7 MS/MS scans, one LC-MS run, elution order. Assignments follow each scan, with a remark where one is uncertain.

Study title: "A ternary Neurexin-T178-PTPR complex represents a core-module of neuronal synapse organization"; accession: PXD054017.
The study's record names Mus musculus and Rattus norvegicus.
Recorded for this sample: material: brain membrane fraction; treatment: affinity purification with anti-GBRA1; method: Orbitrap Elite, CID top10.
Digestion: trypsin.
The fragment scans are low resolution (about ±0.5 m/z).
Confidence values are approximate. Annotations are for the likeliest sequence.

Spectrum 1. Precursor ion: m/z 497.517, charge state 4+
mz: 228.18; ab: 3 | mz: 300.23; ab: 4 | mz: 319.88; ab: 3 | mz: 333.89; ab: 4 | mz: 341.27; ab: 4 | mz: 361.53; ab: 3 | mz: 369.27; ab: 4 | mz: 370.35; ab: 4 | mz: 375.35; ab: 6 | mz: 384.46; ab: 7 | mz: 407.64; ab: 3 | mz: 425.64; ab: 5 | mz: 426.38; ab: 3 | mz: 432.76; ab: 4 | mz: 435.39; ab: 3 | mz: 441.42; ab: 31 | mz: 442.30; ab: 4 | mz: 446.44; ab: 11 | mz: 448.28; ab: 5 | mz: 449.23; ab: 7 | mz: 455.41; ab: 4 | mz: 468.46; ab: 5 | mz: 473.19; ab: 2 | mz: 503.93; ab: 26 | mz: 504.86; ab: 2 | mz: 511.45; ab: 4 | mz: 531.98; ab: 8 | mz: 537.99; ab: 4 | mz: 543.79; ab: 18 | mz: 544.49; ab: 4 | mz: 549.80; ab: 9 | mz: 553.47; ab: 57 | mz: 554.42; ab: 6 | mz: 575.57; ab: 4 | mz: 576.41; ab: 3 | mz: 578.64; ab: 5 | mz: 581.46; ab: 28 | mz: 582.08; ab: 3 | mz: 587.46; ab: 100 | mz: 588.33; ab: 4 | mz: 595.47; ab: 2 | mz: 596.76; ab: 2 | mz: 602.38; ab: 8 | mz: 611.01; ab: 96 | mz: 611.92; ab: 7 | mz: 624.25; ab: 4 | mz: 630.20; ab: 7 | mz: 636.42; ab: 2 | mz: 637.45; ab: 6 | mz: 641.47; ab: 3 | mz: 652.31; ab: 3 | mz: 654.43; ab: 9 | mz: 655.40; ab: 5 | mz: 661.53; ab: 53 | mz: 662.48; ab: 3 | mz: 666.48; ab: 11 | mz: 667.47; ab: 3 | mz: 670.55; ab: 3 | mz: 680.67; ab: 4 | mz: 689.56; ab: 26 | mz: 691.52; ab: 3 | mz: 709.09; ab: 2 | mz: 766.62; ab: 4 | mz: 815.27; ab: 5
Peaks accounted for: 448.28 -> y3 +WSR | 691.52 -> y5 +DK | 446.44 -> y7(2+) +SI | 503.93 -> y8(2+) +N(+0.98) | 611.01 -> y10(2+) +DV | 661.53 -> y11(2+) +T | 441.42 -> y11(3+) | 549.80 -> y14(3+) +PDL | 587.46 -> y15(3+) +I | 228.18 -> b2 +VK | 341.27 -> b3 +I | 666.48 -> b6 +PDL | 581.46 -> y15-H2O(3+) | 553.47 -> b5 or y9(2+) | 667.47 -> b6 M+1
Top hit: VKIPDLTDVN(+0.98)SIDKWSR (95%)
Chemical formula: C88H143N23O29 | Intensity explained: 64% | Measured neutral mass: 1986.039 Da

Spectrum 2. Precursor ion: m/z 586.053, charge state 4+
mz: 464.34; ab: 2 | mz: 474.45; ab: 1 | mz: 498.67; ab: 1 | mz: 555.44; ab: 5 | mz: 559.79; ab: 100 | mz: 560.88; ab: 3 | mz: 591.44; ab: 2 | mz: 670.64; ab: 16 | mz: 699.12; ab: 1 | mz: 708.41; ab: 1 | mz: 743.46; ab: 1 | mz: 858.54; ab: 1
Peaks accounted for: 555.44 -> y5-NH3
Top hit: AELVALTAVQSEQGEAGGGGSPRR via the M+1 peak (60%)
Measured neutral mass: 2340.183 Da (M+1 peak)

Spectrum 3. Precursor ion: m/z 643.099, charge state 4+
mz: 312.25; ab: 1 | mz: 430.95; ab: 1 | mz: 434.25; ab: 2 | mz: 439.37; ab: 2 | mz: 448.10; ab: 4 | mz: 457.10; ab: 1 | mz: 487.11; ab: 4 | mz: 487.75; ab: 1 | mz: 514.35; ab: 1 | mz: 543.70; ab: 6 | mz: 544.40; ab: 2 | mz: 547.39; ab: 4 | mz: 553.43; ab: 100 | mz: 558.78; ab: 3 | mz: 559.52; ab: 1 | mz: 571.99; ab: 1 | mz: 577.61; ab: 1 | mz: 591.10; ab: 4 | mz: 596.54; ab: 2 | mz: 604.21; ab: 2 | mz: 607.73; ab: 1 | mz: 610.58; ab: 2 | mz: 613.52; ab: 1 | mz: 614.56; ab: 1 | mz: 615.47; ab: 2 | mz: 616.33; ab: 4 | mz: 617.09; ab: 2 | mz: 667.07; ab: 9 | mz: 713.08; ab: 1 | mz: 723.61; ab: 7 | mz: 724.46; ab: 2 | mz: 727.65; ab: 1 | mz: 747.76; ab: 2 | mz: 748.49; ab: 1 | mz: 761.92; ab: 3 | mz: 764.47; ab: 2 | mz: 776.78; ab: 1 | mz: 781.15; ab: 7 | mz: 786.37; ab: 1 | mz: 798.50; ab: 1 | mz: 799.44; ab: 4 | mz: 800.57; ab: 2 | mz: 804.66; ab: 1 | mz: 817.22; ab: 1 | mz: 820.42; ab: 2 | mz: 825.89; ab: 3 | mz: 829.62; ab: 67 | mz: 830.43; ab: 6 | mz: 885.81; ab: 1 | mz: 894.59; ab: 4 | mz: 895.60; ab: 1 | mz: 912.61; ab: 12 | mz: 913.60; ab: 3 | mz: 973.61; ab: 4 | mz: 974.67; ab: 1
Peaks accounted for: 448.10 -> y3 +WSR | 558.78 -> y9(2+) | 616.33 -> y10(2+) +D | 667.07 -> y11(2+) +T | 723.61 -> y12(2+) +L | 781.15 -> y13(2+) +D | 829.62 -> y14(2+) +P | 553.43 -> y14(3+) | 799.44 -> b7 | 912.61 -> b8 +I | 820.42 -> y14-H2O(2+) | 894.59 -> b8-H2O | 800.57 -> b7 M+1 | 895.60 -> b8-H2O M+1 | 913.60 -> b8 M+1
Top hit: (+57.02)-ASQLKITIPDLTDVNAIDRWSR (60%); else ASQLK(+57.02)ITIPDLTDVNAIDRWSR (10%)
Measured neutral mass: 2568.367 Da

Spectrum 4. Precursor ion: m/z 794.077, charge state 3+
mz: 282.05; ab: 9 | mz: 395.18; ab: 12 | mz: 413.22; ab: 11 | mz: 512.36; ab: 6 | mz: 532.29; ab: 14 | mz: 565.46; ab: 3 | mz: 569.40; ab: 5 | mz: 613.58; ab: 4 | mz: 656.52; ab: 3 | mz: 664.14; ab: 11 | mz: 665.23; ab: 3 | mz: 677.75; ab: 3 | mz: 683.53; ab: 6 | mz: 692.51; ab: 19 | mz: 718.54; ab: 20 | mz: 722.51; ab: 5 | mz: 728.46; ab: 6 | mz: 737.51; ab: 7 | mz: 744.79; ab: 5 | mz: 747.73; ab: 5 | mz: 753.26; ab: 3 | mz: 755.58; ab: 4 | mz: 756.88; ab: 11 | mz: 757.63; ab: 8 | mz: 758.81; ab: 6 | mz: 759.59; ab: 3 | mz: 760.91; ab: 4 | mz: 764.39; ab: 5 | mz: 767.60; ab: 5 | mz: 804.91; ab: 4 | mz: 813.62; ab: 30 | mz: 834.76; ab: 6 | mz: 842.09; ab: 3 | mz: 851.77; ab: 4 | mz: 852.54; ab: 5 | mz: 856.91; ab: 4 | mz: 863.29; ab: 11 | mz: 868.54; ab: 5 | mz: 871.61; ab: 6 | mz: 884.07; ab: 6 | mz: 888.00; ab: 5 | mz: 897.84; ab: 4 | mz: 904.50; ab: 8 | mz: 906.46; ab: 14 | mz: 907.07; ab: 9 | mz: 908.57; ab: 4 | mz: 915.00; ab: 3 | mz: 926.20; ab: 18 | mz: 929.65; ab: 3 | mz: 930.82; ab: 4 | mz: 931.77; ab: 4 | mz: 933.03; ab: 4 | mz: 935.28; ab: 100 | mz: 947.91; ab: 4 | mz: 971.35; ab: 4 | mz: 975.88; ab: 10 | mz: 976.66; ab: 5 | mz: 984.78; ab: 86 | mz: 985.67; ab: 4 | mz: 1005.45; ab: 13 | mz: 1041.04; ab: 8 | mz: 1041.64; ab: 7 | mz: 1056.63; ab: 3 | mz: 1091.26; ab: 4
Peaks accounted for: 664.14 -> y11(2+) | 692.51 -> y12(2+) +G | 813.62 -> y14(2+) +LE | 863.29 -> y15(2+) +V | 906.46 -> y16(2+) +S | 935.28 -> y17(2+) +G | 984.78 -> y18(2+) +V | 1041.04 -> y19(2+) +I | 413.22 -> b4 | 512.36 -> b5 +V | 755.58 -> b8 +GSV | 868.54 -> b9 +L | 926.20 -> y17-H2O(2+) | 282.05 -> b3-H2O | 395.18 -> b4-H2O | 737.51 -> b8-H2O | 756.88 -> y13(2+) or b15-H2O(2+)
Top hit: (+27.99)-GLTIVGSVLEGTFLDNHPQAQR (80%)
Measured neutral mass: 2379.209 Da

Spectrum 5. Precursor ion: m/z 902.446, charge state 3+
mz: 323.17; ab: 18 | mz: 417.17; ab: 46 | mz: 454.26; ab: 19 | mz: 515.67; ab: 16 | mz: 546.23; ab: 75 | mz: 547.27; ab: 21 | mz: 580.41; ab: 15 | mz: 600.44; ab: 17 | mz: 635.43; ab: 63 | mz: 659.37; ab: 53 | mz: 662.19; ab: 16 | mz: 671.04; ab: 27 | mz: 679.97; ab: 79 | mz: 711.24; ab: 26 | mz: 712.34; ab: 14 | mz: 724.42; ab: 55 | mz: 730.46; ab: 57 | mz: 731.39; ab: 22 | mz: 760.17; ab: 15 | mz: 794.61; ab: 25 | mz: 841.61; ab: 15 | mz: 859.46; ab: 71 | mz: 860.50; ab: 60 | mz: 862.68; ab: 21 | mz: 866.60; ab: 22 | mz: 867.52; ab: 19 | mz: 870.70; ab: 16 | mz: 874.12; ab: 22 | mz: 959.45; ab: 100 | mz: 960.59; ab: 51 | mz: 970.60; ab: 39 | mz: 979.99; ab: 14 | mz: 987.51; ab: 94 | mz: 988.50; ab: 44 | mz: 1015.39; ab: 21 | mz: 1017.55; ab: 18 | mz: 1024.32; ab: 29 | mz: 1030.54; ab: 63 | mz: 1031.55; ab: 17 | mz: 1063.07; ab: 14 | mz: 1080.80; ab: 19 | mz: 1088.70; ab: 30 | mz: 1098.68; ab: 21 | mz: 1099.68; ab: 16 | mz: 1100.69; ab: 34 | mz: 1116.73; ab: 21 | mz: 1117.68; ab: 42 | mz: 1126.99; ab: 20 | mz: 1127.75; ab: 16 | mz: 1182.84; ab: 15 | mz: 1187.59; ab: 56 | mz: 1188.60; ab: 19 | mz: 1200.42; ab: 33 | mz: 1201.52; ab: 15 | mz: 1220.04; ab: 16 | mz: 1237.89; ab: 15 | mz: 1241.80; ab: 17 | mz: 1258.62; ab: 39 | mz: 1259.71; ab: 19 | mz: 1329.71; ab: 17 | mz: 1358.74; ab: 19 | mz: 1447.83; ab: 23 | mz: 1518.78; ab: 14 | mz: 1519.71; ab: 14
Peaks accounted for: 417.17 -> y4 | 546.23 -> y5 +E | 659.37 -> y6 +L | 730.46 -> y7 +A | 859.46 -> y8 +E | 987.51 -> y9 +Q | 1100.69 -> y10 +L | 1187.59 -> y11 +S | 1258.62 -> y12 +A | 1329.71 -> y13 +A | 874.12 -> y18(2+) | 1126.99 -> y23(2+) | 454.26 -> b4 | 959.45 -> b9 | 1030.54 -> b10 +A | 1447.83 -> b15 | 724.42 -> b15(2+) | 1518.78 -> b16 +A | 760.17 -> b16(2+) | 1024.32 -> b21(2+) | 1080.80 -> b22(2+) +L | 1237.89 -> b25(2+) +ENA | 323.17 -> b3-H2O | 580.41 -> b6-H2O | 679.97 -> b14-H2O(2+) | 1117.68 -> b11 or y23-H2O(2+) | 547.27 -> y5 M+1 | 731.39 -> y7 M+1 | 960.59 -> b9 M+1 | 1031.55 -> b10 M+1 | 1188.60 -> y11 M+1 | 1259.71 -> y12 M+1 | 1519.71 -> b16 M+1
Top hit: (+57.02)-PSVLGSMMVASTSAAASLQEALENAGR (40%); else PSVLGSMM(+57.02)VASTSAAASLQEALENAGR (25%)
Measured neutral mass: 2704.316 Da

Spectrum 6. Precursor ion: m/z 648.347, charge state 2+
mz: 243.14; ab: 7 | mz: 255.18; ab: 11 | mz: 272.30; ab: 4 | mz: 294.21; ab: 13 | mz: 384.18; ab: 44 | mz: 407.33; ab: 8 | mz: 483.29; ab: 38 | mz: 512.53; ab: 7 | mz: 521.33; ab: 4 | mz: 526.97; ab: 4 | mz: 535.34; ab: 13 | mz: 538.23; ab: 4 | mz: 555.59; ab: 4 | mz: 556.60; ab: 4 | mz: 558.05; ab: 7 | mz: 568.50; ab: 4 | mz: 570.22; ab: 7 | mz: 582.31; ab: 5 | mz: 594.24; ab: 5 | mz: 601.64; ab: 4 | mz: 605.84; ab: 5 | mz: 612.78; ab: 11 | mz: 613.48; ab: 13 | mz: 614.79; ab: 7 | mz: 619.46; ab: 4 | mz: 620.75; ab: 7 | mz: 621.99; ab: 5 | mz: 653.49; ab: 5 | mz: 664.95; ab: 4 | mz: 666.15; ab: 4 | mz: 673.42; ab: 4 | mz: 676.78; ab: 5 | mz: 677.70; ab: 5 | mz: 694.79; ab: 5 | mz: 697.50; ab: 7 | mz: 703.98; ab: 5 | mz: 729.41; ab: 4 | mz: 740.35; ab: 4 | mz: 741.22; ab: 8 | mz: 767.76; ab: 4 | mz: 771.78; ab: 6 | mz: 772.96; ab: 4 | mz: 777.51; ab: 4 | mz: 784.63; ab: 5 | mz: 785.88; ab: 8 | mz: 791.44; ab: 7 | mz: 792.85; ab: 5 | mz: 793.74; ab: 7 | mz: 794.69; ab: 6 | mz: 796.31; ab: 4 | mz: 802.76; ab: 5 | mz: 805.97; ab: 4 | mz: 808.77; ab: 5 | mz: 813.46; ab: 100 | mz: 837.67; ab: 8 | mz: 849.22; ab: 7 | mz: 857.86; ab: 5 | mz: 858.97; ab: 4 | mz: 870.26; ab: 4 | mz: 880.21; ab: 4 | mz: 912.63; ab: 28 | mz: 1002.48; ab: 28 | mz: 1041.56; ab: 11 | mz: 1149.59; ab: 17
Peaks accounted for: 294.21 -> y2 +FK | 535.34 -> y4 +QL | 813.46 -> y6 +YD | 912.63 -> y7 +V | 1041.56 -> y8 +E | 521.33 -> y8(2+) | 255.18 -> b2 +(+27.99)-LL | 384.18 -> b3 +E | 483.29 -> b4 +V | 1002.48 -> b8 | 1149.59 -> b9 +F | 407.33 -> y3 or y6(2+)
Top hit: (+27.99)-LLEVYDQLFK (90%)
Chemical formula: C62H94N12O18 | Intensity explained: 53% | Measured neutral mass: 1294.679 Da

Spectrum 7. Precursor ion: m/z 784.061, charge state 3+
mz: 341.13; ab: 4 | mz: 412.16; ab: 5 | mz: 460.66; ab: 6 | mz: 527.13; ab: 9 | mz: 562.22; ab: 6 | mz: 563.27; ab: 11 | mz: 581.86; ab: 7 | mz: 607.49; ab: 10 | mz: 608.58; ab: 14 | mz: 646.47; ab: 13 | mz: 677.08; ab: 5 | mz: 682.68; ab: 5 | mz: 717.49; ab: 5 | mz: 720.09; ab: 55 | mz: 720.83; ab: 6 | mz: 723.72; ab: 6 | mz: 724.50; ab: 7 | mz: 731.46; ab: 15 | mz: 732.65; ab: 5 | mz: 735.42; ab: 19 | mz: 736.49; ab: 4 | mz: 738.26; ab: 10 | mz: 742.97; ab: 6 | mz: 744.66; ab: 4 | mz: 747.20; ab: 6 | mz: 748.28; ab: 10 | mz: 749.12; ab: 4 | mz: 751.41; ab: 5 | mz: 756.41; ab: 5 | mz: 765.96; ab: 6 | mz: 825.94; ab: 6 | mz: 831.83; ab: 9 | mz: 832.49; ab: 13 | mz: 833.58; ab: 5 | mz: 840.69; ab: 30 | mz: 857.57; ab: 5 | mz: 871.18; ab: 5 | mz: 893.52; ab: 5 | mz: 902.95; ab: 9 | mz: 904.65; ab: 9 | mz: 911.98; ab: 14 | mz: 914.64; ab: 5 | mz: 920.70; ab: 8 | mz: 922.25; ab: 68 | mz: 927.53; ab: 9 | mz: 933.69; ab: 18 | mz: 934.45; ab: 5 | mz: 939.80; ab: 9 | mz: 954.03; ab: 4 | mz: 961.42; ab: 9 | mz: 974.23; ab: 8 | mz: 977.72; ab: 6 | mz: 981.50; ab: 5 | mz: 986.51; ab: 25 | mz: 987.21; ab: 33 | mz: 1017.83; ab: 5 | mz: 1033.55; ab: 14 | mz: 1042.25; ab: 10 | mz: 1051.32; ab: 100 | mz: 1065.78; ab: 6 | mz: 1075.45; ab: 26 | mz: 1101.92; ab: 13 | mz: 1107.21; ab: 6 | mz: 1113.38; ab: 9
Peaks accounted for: 607.49 -> y5 | 735.42 -> y7 +GA | 920.70 -> y9 +GK | 1033.55 -> y10 +L | 581.86 -> y11(2+) +E | 646.47 -> y12(2+) +E | 720.09 -> y13(2+) +F | 840.69 -> y15(2+) +QL | 922.25 -> y16(2+) +Y | 986.51 -> y17(2+) +E | 1051.32 -> y18(2+) +E | 1101.92 -> y19(2+) +T | 717.49 -> y7-H2O | 1042.25 -> y18-H2O(2+) | 736.49 -> y7 M+1
Top hit: FTEEYQLFEELGKGAFSVVR via the M+1 peak (65%); else FTEEYQ(+0.98)LFEELGKGAFSVVR (20%)
Measured neutral mass: 2349.161 Da (M+1 peak)